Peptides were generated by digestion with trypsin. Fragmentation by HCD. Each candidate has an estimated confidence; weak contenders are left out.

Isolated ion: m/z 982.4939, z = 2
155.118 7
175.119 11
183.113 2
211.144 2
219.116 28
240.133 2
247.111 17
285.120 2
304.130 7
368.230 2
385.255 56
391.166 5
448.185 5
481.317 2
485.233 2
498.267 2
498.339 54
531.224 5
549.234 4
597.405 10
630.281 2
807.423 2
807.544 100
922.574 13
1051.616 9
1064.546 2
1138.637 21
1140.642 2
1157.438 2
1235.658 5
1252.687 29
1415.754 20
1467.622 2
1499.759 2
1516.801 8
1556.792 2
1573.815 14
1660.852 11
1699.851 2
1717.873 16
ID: M(+15.99)VGSGTYNSEDPLVLPIR (99%)
Formula: C85H138N22O29S
Monoisotopic mass: 1962.9721 Da
Matched intensity: 96%
Cleavages seen: 14 of 17
From protein: Stress response protein (B9G79_17175, A0A1Z3NCK0)
Organism: Bdellovibrio bacteriovorus
Order taken from the database: M1-V2, P12-L13, P16-I17
Peak assignments:
| m/z | ion |
|---|---|
| 175.119 | y1 |
| 183.113 | b2-CH4SO |
| 211.144 | int PL |
| 219.116 | a2 |
| 240.133 | b3-CH4SO |
| 247.111 | b2 |
| 304.130 | b3 |
| 368.230 | y3-NH3 |
| 385.255 | y3 |
| 391.166 | b4 |
| 448.185 | b5 |
| 481.317 | y4-NH3 |
| 485.233 | b6-CH4SO |
| 498.339 | y4 |
| 531.224 | b6-H2O |
| 549.234 | b6 |
| 597.405 | y5 |
| 807.544 | y7 |
| 922.574 | y8 |
| 1051.616 | y9 |
| 1138.637 | y10 |
| 1157.438 | b11 |
| 1235.658 | y11-NH3 |
| 1252.687 | y11 |
| 1415.754 | y12 |
| 1499.759 | y13-NH3 |
| 1516.801 | y13 |
| 1556.792 | y14-NH3 |
| 1573.815 | y14 |
| 1660.852 | y15 |
| 1699.851 | y16-H2O |
| 1717.873 | y16 |